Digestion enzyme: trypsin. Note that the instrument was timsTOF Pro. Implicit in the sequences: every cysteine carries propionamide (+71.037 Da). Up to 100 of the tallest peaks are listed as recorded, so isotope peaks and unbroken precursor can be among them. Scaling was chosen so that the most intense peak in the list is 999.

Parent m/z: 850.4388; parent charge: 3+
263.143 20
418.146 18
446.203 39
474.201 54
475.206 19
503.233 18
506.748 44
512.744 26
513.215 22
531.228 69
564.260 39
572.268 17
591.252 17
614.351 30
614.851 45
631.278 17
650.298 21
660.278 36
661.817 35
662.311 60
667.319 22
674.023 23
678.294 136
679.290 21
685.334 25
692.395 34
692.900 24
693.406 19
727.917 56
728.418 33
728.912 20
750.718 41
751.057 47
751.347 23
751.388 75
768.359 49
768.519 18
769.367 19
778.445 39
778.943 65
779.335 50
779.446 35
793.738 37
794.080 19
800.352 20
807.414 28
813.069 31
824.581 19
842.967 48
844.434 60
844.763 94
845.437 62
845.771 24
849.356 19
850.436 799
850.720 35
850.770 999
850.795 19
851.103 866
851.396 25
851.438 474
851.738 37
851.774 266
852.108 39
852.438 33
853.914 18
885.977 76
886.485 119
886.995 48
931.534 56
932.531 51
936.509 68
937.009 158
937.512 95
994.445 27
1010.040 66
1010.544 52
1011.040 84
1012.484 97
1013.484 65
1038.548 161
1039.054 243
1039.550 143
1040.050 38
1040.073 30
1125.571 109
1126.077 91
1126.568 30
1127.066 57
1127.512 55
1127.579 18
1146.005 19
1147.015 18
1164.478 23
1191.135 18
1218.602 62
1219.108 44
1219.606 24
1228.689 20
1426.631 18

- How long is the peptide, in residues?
  24 residues.

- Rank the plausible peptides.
  LGECGFTSQTARPQAPATVGLAFR (high, 99%)

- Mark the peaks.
  850.770 [prec+++ isotope] | 851.103 [prec+++ 2nd isotope] | 850.436 [prec+++] | 851.438 [prec+++ 3rd isotope] | 1039.054 [y20++ isotope] | 1038.548 [y20++] | 1039.550 [y20++ 2nd isotope] | 678.294 [b6+] | 886.485 [y17++ isotope] | 1125.571 [y21++] | 844.763 [prec-H2O+++ isotope] | 1126.077 [y21++ isotope] | 1011.040 [y19++ 2nd isotope] | 885.977 [y17++] | 751.388 [y21+++ 2nd isotope] | 531.228 [b5+] | 936.509 [y18++] | 1010.040 [y19++] | 778.943 [y15++ isotope] | 1218.602 [y23++] | 844.434 [prec-H2O+++] | 727.917 [y14++] | 931.534 [y9+] | 474.201 [b4+] | 1010.544 [y19++ isotope] | 932.531 [y9+ isotope] | 779.335 [b7+] | 751.057 [y21+++ isotope] | 614.851 [y12++ isotope] | 1219.108 [y23++ isotope] | 750.718 [y21+++] | 778.445 [y15++] | 446.203 [a4+] | 1040.050 [y20++ 3rd isotope] | 793.738 [y22+++] | 660.278 [b6-H2O+] | 661.817 [b12++] | 779.446 [y15++ 2nd isotope] | 692.395 [y13++] | 728.418 [y14++ isotope] | 614.351 [y12++] | 994.445 [b9+] | 692.900 [y13++ isotope] | 1219.606 [y23++ 2nd isotope] | 751.347 [a7+] | 513.215 [b5-H2O+] | 650.298 [a6+] | 475.206 [b4+ isotope] | 693.406 [y13++ 2nd isotope] | 794.080 [y22+++ isotope]